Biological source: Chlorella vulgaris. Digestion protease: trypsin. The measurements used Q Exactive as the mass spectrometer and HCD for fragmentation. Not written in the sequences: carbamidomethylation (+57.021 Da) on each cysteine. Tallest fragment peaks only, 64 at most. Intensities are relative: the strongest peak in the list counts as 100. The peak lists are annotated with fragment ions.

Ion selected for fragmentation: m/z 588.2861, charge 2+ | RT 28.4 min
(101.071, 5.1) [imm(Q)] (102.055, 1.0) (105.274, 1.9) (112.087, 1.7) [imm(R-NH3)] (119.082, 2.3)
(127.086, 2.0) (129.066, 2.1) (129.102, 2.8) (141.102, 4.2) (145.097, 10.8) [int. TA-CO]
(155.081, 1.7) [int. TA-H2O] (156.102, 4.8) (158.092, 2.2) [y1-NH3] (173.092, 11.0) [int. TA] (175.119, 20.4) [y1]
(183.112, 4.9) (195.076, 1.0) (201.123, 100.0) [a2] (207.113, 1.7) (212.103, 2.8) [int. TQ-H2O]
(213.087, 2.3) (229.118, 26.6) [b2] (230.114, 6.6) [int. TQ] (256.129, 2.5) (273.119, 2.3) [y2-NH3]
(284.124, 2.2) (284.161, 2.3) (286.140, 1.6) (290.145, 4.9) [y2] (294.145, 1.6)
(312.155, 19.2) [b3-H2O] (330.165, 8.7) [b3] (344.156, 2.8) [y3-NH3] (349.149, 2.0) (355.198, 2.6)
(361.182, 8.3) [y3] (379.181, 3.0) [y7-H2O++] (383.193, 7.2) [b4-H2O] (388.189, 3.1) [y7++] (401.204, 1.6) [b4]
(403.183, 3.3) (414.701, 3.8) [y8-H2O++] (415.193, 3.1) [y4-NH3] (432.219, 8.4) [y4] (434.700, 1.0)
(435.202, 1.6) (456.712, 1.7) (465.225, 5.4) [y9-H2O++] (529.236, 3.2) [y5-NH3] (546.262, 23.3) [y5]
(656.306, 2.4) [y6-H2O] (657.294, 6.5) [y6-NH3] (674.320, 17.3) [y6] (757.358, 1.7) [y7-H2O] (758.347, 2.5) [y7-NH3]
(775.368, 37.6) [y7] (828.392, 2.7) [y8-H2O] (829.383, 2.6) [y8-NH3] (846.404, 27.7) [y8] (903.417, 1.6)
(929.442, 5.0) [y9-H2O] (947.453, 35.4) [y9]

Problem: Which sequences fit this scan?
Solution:
  DITATQNAADR: 0.99

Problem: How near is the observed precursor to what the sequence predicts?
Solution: The m/z calculates to 588.2862, so the error is -0.2 ppm.

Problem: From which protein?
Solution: Antifreeze protein (D9Q98_007843, A0A9D4THP8), residues 474 to 484.

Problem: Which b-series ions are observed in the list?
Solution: b2, b3 and b4.